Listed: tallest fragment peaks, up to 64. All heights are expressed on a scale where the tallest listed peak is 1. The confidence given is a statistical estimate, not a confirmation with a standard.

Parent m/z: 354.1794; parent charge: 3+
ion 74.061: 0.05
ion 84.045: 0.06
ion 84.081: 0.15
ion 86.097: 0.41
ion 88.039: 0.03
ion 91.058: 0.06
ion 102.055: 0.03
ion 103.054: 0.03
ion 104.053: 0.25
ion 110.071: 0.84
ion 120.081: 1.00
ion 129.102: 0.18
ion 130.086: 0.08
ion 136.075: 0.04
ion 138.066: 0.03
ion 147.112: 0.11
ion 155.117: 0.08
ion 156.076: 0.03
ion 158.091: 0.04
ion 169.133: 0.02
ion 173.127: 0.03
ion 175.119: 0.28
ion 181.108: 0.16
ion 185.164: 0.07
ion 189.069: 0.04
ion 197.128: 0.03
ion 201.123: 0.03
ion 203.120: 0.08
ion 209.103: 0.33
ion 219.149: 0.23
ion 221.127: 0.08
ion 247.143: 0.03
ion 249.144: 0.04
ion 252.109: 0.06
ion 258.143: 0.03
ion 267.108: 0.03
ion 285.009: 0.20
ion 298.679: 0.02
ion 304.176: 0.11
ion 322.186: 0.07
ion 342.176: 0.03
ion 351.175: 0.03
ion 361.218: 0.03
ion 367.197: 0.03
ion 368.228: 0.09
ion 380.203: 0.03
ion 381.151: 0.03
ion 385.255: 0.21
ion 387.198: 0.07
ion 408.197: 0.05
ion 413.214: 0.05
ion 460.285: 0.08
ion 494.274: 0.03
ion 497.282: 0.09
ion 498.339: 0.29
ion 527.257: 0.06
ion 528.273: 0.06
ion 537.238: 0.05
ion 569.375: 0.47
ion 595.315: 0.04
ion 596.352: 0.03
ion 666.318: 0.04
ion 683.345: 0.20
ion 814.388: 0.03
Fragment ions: y1 147.112; y1++ 74.061; y3 413.214; y4 527.257; y6 683.345; y6++ 342.176; y7 814.388; b2 247.143; y1-H2O 129.102; y1-NH3 130.086; y2-H2O 258.143; y6-NH3 666.318; a2 219.149; int. MG 189.069; int. NH 252.109; int. HE 267.108; int. VNH 351.175; int. NHE 381.151; int. GVNH 408.197; E-H2O immonium 84.045; K-NH3 immonium 84.081; E immonium 102.055; M immonium 104.053; H immonium 110.071; F immonium 120.081
Peptide: FVMGVNHEK
Confidence: leaning, 70%
Not ruled out: anything else - doubtful, 30%
Measured neutral mass: 1059.516 Da

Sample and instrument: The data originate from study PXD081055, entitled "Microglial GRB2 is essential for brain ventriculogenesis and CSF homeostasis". In terms of species, the sample is from Mus musculus. Sample conditions: material: whole brain; genotype: wild type (Grb2 fl/fl control). Digestion of the proteins employed trypsin. Instrument: Q Exactive Plus, HCD.